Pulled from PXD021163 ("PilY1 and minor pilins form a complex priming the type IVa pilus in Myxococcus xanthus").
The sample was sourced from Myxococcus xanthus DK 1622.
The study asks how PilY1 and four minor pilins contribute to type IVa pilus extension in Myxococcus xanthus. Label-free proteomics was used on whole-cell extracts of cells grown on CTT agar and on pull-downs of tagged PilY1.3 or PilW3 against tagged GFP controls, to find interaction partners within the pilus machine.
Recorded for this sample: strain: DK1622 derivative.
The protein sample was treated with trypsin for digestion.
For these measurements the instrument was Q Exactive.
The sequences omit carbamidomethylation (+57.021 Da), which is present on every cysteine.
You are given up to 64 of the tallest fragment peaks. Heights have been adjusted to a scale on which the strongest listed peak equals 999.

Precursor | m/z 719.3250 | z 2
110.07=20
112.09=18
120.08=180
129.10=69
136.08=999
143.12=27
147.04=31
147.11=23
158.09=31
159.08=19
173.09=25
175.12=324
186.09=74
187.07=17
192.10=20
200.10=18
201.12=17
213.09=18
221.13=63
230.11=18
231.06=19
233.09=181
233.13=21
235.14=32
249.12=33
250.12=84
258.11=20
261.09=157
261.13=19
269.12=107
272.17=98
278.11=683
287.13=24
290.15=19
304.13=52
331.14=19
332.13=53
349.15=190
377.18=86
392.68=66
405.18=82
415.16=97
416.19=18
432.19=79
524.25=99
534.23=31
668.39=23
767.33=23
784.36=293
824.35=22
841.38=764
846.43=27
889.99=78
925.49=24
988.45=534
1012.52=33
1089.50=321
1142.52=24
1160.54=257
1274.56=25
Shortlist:
1. YNATFGPYFSDR (prob. 99%)
Precursor mass error: -0.4 ppm; Matched intensity: 83%; From protein: TonB family protein (MXAN_0821, Q1DE39); Residues: 842-853; Organism: Myxococcus xanthus
Peak labels: 175.12 y(1)+; 290.15 y(2)+; 377.18 y(3)+; 524.25 y(4)+; 784.36 y(6)+; 392.68 y(6)++; 841.38 y(7)+; 988.45 y(8)+; 1089.50 y(9)+; 1160.54 y(10)+; 278.11 b(2)+; 349.15 b(3)+; 158.09 y(1)-NH3+; 767.33 y(6)-NH3+; 824.35 y(7)-NH3+; 1142.52 y(10)-H2O+; 261.09 b(2)-NH3+; 331.14 b(3)-H2O+; 332.13 b(3)-NH3+; 432.19 b(4)-H2O+; 250.12 a(2)+; 173.09 internal AT; 186.09 internal NA; 221.13 internal TF-CO; 233.13 internal PY-CO; 249.12 internal TF; 261.13 internal PY; 269.12 internal NAT-H2O; 287.13 internal NAT; 112.09 R-NH3 immonium; 120.08 F immonium; 136.08 Y immonium